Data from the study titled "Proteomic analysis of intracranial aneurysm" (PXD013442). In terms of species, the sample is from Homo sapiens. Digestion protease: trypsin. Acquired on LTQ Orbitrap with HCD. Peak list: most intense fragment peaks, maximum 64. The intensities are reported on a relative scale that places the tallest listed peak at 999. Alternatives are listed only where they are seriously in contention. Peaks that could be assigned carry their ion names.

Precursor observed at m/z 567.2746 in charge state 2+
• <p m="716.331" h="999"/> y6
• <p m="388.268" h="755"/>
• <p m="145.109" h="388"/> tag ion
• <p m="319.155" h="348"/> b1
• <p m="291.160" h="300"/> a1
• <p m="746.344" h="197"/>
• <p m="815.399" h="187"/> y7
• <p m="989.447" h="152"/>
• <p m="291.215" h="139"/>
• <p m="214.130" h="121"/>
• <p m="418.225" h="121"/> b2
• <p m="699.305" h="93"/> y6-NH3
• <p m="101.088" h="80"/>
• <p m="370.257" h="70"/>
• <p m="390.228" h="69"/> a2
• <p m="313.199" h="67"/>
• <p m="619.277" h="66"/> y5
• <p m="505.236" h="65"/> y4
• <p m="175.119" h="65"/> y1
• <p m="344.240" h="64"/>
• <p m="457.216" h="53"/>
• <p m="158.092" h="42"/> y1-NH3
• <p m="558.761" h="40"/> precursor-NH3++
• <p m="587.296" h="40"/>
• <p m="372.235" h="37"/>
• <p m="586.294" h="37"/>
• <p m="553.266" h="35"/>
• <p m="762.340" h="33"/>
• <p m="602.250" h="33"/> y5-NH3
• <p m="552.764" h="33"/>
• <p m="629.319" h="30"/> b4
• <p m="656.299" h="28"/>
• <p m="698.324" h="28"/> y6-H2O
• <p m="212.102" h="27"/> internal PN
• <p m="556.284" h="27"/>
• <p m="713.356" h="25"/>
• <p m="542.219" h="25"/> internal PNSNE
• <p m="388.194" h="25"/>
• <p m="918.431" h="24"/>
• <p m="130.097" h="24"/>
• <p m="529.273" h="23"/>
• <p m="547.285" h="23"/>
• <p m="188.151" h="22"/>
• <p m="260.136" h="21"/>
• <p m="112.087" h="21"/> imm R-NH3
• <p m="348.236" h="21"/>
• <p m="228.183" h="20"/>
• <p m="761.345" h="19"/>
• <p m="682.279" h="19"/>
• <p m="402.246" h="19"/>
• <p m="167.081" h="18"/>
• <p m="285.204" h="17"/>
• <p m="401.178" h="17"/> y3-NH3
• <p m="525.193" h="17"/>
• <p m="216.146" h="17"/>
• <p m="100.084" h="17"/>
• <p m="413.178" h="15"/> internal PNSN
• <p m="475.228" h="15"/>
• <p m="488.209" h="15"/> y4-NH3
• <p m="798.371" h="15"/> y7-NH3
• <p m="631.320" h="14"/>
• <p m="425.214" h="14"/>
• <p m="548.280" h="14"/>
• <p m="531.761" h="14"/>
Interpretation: [iTRAQ4plex]-C[Propionamide]VPNSNER, 0.90
Monoisotopic mass: 1132.5417 Da
Error: -6.2 ppm
Bonds covered: 5 of 7